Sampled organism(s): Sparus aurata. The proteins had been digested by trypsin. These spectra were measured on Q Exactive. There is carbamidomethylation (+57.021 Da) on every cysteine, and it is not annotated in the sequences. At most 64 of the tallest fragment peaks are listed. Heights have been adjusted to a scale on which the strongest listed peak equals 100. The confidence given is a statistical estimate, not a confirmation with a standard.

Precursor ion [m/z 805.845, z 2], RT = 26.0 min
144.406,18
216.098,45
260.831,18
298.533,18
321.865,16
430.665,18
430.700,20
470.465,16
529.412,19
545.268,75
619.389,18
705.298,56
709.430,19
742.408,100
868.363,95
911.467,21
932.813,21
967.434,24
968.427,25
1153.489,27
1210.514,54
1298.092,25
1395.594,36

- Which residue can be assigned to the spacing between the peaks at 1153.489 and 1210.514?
  The residue mass of glycine (G) is 57.021, which matches the gap of 57.025.

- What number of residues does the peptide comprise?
  It has 15 residues.

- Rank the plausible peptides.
  SQGQGGEVYCPSGER 0.99

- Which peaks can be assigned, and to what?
  216.098 (b2); 545.268 (y5); 705.298 (y6); 868.363 (y7); 967.434 (y8); 1153.489 (y10); 1210.514 (y11); 1395.594 (y13)